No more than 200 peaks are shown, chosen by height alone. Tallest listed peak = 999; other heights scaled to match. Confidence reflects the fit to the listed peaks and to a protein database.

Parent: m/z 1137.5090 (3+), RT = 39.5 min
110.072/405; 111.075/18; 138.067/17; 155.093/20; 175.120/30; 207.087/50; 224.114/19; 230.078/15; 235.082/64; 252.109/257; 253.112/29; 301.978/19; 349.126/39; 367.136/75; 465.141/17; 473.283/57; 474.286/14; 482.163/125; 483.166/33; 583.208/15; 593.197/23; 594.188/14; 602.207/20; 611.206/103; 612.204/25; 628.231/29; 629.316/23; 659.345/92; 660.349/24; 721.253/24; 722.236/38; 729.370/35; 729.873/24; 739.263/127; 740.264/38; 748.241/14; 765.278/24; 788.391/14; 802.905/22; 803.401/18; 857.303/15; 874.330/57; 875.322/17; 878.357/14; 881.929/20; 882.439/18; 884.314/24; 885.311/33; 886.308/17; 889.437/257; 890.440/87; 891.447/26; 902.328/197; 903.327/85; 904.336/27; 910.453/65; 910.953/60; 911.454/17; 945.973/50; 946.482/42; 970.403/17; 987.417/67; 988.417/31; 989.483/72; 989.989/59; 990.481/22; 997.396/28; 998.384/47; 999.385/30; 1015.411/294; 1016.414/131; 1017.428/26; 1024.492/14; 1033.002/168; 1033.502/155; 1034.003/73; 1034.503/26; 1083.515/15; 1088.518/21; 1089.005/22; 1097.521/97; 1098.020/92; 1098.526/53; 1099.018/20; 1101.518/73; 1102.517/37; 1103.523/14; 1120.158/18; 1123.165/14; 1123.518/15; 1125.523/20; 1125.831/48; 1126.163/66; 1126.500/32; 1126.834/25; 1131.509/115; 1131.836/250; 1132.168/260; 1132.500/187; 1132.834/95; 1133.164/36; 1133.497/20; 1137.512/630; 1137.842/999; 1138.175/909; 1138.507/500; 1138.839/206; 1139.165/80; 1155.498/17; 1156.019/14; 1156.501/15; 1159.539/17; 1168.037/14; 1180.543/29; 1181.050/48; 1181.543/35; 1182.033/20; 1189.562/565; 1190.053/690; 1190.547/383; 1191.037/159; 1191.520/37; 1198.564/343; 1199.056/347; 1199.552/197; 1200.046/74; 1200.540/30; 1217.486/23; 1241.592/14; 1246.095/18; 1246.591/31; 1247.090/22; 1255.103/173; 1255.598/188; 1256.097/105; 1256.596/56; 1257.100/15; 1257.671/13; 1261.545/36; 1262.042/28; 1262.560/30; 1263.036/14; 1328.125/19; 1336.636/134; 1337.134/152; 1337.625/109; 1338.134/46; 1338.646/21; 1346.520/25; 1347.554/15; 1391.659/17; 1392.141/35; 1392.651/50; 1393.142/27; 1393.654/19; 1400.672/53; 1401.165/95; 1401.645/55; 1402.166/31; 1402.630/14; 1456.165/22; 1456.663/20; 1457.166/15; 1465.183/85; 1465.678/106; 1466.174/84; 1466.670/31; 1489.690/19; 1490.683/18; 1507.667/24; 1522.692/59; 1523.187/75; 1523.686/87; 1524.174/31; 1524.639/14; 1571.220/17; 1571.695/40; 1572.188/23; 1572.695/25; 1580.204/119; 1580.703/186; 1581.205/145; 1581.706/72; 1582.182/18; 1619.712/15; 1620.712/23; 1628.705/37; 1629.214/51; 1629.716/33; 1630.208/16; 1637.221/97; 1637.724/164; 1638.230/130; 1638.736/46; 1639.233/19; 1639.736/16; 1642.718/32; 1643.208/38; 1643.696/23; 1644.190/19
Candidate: HNDDEQYIW[+15.9949]ESSAGGTFSIRPDTEGEQLGR (fairly confident)
Theoretical neutral mass: 3409.5083 Da; Backbone bonds with an ion: 22 of 29; Stretches of unproven order: G14-T16, S18-I19, P21-D22, G25-E26, Q27-G29
Fragment ions: 175.120 (y1+), 473.283 (y4+), 659.345 (y6+), 788.391 (y7+), 889.437 (y8+), 1101.518 (y10+), 629.316 (y11++), 729.370 (y13++), 802.905 (y14++), 910.453 (y17++), 945.973 (y18++), 989.483 (y19++), 1033.002 (y20++), 1097.521 (y21++), 1198.564 (y22++), 1255.103 (y23++), 1336.636 (y24++), 1400.672 (y25++), 1465.183 (y26++), 1522.692 (y27++), 1580.204 (y28++), 1637.221 (y29++), 252.109 (b2+), 367.136 (b3+), 482.163 (b4+), 611.206 (b5+), 739.263 (b6+), 902.328 (b7+), 1015.411 (b8+), 1217.486 (b9+), 1346.520 (b10+), 1155.498 (b20++), 1261.545 (b22++), 1083.515 (y10-H2O+), 1024.492 (y20-NH3++), 1088.518 (y21-H2O++), 1089.005 (y21-NH3++), 1189.562 (y22-H2O++), 1246.095 (y23-H2O++), 1246.591 (y23-NH3++), 1328.125 (y24-NH3++), 1391.659 (y25-H2O++), 1392.141 (y25-NH3++), 1456.165 (y26-H2O++), 1571.220 (y28-H2O++), 1571.695 (y28-NH3++), 1628.705 (y29-NH3++), 235.082 (b2-NH3+), 349.126 (b3-H2O+), 465.141 (b4-NH3+), 593.197 (b5-H2O+), 721.253 (b6-H2O+), 722.236 (b6-NH3+), 884.314 (b7-H2O+), 885.311 (b7-NH3+), 997.396 (b8-H2O+), 998.384 (b8-NH3+), 1524.639 (b27-H2O++), 224.114 (a2+), 583.208 (a5+), 874.330 (a7+), 987.417 (a8+), 1131.509 (precursor-H2O+++), 1137.512 (precursor+++), 230.078 (int(ND)), 110.072 (imm(H)), 111.075 (imm(H) isotope), 253.112 (b2+ isotope), 474.286 (y4+ isotope), 483.166 (b4+ isotope), 612.204 (b5+ isotope), 660.349 (y6+ isotope), 729.873 (y13++ isotope), 740.264 (b6+ isotope), 803.401 (y14++ isotope), 886.308 (b7-NH3+ isotope), 890.440 (y8+ isotope), 891.447 (y8+ 2nd isotope), 903.327 (b7+ isotope), 904.336 (b7+ 2nd isotope), 910.953 (y17++ isotope), 911.454 (y17++ 2nd isotope), 946.482 (y18++ isotope), 988.417 (a8+ isotope), 989.989 (y19++ isotope), 999.385 (b8-NH3+ isotope), 1016.414 (b8+ isotope), 1033.502 (y20++ isotope), 1034.003 (y20++ 2nd isotope), 1034.503 (y20++ 3rd isotope), 1098.020 (y21++ isotope), 1098.526 (y21++ 2nd isotope), 1099.018 (y21++ 3rd isotope), 1102.517 (y10+ isotope), 1103.523 (y10+ 2nd isotope), 1131.836 (precursor-H2O+++ isotope), 1132.168 (precursor-H2O+++ 2nd isotope), 1132.500 (precursor-H2O+++ 3rd isotope), 1137.842 (precursor+++ isotope), 1138.175 (precursor+++ 2nd isotope), 1138.507 (precursor+++ 3rd isotope), 1199.056 (y22++ isotope), 1199.552 (y22++ 2nd isotope), 1200.046 (y22++ 3rd isotope), 1247.090 (y23-NH3++ isotope), 1255.598 (y23++ isotope), 1256.097 (y23++ 2nd isotope), 1256.596 (y23++ 3rd isotope), 1262.042 (b22++ isotope), 1337.134 (y24++ isotope), 1337.625 (y24++ 2nd isotope), 1338.134 (y24++ 3rd isotope), 1392.651 (y25-NH3++ isotope), 1393.142 (y25-NH3++ 2nd isotope), 1393.654 (y25-NH3++ 3rd isotope), 1401.165 (y25++ isotope), 1456.663 (y26-H2O++ isotope), 1457.166 (y26-H2O++ 2nd isotope), 1465.678 (y26++ isotope), 1466.174 (y26++ 2nd isotope), 1466.670 (y26++ 3rd isotope), 1523.187 (y27++ isotope), 1523.686 (y27++ 2nd isotope), 1572.188 (y28-NH3++ isotope), 1572.695 (y28-NH3++ 2nd isotope), 1580.703 (y28++ isotope), 1581.205 (y28++ 2nd isotope), 1581.706 (y28++ 3rd isotope), 1629.214 (y29-NH3++ isotope), 1629.716 (y29-NH3++ 2nd isotope), 1630.208 (y29-NH3++ 3rd isotope), 1637.724 (y29++ isotope), 1638.230 (y29++ 2nd isotope), 1638.736 (y29++ 3rd isotope)

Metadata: Proteolysis was carried out with trypsin. These are HCD spectra acquired on Q Exactive.